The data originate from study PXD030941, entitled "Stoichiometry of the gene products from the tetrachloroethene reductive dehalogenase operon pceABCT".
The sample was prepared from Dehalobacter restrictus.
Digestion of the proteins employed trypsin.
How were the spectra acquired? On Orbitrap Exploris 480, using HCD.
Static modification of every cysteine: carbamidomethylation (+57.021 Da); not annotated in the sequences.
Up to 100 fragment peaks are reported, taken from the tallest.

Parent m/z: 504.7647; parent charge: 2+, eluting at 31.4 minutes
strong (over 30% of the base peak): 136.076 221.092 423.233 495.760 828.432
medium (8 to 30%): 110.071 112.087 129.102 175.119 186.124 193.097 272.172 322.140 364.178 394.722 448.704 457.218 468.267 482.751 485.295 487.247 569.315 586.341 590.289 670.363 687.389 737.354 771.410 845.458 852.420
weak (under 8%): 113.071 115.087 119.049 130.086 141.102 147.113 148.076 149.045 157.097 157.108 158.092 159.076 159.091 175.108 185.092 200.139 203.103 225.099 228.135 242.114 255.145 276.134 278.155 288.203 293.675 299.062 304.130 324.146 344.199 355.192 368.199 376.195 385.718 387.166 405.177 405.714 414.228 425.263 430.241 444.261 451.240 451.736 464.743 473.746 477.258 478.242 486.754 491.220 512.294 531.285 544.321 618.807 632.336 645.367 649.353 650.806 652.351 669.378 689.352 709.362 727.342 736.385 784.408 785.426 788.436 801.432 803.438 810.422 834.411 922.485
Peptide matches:
#1 YGTTTGRPR - 0.99
Modified residues: none | Calculated mass: 1007.5148 Da | Precursor mass error: +0.0 ppm | Share of listed intensity explained: 61% | Bonds covered: 7 of 8 | From protein: Adenylosuccinate synthetase (purA, A0A857DMI8) | Residues: 296-304 | Measured neutral mass: 1007.515 Da
Annotation: 112.09: R-NH3 immonium, 136.08: Y immonium, 157.11: y1-H2O+, 158.09: y1-NH3+, 159.08: internal GT, 175.11: internal TT-CO, 175.12: y1+, 185.09: internal TT-H2O, 193.10: a2+, 203.10: internal TT, 221.09: b2+, 255.15: y2-NH3+, 272.17: y2+, 293.68: y5++, 304.13: b3-H2O+, 322.14: b3+, 344.20: y6++, 385.72: y7-H2O++, 394.72: y7++, 405.18: b4-H2O+, 414.23: y8-H2O++, 423.23: y8++, 468.27: y4-NH3+, 485.30: y4+, 495.76: prec-H2O++, 569.32: y5-NH3+, 586.34: y5+, 669.38: y6-H2O+, 670.36: y6-NH3+, 687.39: y6+, 709.36: a7+, 737.35: b7+, 771.41: y7-NH3+, 788.44: y7+, 828.43: y8-NH3+, 834.41: b8+, 845.46: y8+